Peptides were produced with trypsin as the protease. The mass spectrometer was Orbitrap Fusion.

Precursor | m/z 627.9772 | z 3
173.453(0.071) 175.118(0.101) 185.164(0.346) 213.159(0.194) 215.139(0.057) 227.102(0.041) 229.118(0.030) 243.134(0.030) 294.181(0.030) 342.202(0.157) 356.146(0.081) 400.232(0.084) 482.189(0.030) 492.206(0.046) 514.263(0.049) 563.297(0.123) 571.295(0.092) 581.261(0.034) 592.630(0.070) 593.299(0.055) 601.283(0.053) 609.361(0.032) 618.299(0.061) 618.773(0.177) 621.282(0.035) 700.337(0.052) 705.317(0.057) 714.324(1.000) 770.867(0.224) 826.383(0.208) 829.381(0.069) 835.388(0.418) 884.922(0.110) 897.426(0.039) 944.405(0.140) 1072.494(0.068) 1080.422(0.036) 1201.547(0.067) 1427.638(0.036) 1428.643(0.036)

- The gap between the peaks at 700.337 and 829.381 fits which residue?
  Gap of 129.044 observed, consistent with residue mass 129.043 for glutamate (E).

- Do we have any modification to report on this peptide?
  No, nothing to report.

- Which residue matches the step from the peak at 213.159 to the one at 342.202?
  The match is glutamate (E): gap 129.043, residue mass 129.043.

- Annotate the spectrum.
  175.118  y1+
185.164  a2+
213.159  b2+
215.139  EL-CO internal
227.102  PE internal
229.118  VE internal
243.134  EL internal
342.202  b3+
356.146  PEE internal
400.232  y3+
571.295  y5+
601.283  y10++
700.337  y6+
705.317  y12-H2O++
714.324  y12++
770.867  y13++
826.383  y14-H2O++
829.381  y7+
835.388  y14++
884.922  y15++
944.405  y8+
1072.494  y9+
1201.547  y10+
1427.638  y12+
1428.643  y12+ 13C

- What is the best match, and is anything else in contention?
  IVELPEEKDEEGNPQR (0.99)

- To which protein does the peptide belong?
  Polyphosphate kinase (ppk, C0DAU8, [Clostridium] asparagiforme), residues 356 to 371.